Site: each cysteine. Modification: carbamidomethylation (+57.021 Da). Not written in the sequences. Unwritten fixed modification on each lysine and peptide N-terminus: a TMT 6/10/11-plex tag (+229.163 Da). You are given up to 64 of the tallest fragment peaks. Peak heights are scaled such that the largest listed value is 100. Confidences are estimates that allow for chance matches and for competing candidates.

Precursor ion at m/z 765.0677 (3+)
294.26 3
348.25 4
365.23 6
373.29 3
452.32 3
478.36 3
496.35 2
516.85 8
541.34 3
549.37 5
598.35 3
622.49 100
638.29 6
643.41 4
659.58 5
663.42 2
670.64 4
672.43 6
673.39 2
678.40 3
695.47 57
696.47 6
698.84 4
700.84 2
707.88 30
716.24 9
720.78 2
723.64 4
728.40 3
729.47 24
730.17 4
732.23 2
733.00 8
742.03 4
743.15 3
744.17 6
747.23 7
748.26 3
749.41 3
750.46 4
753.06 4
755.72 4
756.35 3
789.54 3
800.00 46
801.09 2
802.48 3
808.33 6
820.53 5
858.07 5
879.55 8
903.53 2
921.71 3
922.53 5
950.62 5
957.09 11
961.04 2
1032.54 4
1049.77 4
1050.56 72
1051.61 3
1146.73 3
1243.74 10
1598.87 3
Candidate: GSSETETEPPVALAPGPAPTR 0.99
Molecular formula: C96[13C]4H162N25[15N]O35
Share of listed intensity explained: 65%
From protein: Steroid hormone receptor ERR1 (ESRRA, P11474)
Protein positions: 25-45
Species: Homo sapiens
Order not shown by the fragments: G1-E6, T7-E8, L13-A14, P17-A18, P19-R21
Annotation: 622.49 (y13 2+), 1050.56 (b8), 695.47 (y7), 800.00 (b14 2+), 707.88 (b12 2+), 1243.74 (y13), 879.55 (y9), 672.43 (b11 2+), 696.47 (y7 13C), 950.62 (y10), 820.53 (b6), 1032.54 (b8-H2O), 348.25 (y7 2+), 1049.77 (y11), 1051.61 (b8 13C), 1598.87 (b14), 598.35 (y6), 373.29 (y3), 541.34 (y5), 1146.73 (y12), 903.53 (b7-H2O)

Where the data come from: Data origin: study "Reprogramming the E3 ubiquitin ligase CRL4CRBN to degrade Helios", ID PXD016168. The origin of the sample is Homo sapiens. Sample conditions: run type: fraction series; strain: Jurkat; material: cells; health: T-cell acute lymphoblastic leukemia cell line; time: 4 hours; tmt channels: vehicle (DMSO) x3, ALV1 1 µM, ALV2 1 µM; fraction: 20. Peptides were generated by digestion with trypsin. The spectra come from Orbitrap Fusion Lumos, and fragmentation was by CID. Expect fragment mass errors of up to 0.5 m/z.